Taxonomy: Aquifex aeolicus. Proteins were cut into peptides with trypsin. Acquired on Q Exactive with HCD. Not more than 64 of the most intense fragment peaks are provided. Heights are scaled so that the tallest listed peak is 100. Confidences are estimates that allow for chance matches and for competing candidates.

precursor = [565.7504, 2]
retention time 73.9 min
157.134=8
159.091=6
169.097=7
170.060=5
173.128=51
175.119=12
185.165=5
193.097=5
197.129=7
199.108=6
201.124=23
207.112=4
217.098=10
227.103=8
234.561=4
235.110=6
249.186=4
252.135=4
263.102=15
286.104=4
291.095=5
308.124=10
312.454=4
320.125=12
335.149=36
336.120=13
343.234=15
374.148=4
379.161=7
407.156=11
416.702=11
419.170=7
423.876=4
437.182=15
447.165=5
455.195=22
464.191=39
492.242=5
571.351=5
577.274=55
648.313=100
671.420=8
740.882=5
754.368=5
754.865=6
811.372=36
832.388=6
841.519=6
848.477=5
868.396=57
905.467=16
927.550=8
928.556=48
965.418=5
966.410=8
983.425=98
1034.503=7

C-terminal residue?
R, arginine.

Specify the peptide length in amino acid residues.
9 residues long.

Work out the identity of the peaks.
y1 (175.12); a2 (235.11); b2 (263.10); b3 (320.13); y2 (335.15); internal N(+0.98)GY (336.12); internal N(+0.98)GYA (407.16); y3-NH3 (447.17); y3 (464.19); y4 (577.27); y5 (648.31); y6 (811.37); y7 (868.40); y8-H2O (965.42); y8 (983.43)

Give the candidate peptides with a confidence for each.
- FN(+0.98)GYAIEC(+57.02)R: confident

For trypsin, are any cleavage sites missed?
No.

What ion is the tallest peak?
m/z 648.313 is identified as y5, representing the last 5 residues (AIECR), charge 1+.

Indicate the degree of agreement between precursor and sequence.
By calculation the m/z is 565.7504, which means an error of 0.0 ppm.